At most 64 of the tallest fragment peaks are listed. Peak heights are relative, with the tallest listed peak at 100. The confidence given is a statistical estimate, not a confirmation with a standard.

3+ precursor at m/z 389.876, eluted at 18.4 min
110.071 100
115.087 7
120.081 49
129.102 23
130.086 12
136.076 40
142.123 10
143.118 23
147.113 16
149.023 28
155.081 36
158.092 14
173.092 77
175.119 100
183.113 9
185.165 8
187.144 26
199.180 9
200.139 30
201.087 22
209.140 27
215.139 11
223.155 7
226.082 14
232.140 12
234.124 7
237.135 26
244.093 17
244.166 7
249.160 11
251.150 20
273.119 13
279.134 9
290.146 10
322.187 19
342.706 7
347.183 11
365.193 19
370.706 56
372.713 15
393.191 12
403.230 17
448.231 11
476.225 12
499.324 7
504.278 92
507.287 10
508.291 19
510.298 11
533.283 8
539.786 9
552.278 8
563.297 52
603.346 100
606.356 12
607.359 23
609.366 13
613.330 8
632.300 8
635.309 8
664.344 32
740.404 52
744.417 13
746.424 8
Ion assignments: y1 +R at 175.12, y2 +D at 290.15, y3 +L at 403.23, y4 +T at 504.28, y5 +V at 603.35, y6 +H at 740.40, y6++ at 370.71, b2 +AE at 201.09, b6 at 664.34, y1-NH3 at 158.09, y2-NH3 at 273.12, y9-H2O++ at 539.79, a2 at 173.09, internal TL-CO at 187.14, internal HV-CO at 209.14, internal TL at 215.14, internal LH-CO at 223.16, internal EN-H2O at 226.08, internal HV at 237.14, internal EN at 244.09, internal LH at 251.15, internal NLH at 365.19, imm. H at 110.07
Top candidate: AENLHVTLDR (0.99)
Mods: none | Molecular formula: C49H82N16O17 | Theoretical neutral mass: 1166.6044 Da | Share of listed intensity explained: 57% | Observed mass: 1166.606 Da | Stretches of unproven order: A1-E2, N3-L4

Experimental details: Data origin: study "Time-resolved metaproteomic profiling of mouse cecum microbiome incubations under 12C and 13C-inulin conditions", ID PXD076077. The protease used was trypsin. Setup: Orbitrap Fusion, HCD.